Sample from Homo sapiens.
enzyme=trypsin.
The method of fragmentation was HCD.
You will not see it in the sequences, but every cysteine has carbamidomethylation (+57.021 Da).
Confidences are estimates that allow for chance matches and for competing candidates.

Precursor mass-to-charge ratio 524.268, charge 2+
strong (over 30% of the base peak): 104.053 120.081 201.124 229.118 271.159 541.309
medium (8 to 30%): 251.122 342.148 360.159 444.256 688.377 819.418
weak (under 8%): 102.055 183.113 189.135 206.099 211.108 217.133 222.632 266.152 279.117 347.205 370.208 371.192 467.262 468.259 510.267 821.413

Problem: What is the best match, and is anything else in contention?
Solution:
* EVMFPPGTR(+14.02): 0.99

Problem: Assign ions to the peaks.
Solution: y1+ +R(+14.02) 189.14 | y3+ +GT 347.21 | y4+ +P 444.26 | y4++ 222.63 | y5+ +P 541.31 | y5++ 271.16 | y6+ +F 688.38 | y7+ +M 819.42 | b2+ +EV 229.12 | b3+ +M 360.16 | b2-H2O+ 211.11 | b3-H2O+ 342.15 | a1+ 102.06 | a2+ 201.12 | internal MF-CO 251.12 | internal MF 279.12 | imm M 104.05 | imm F 120.08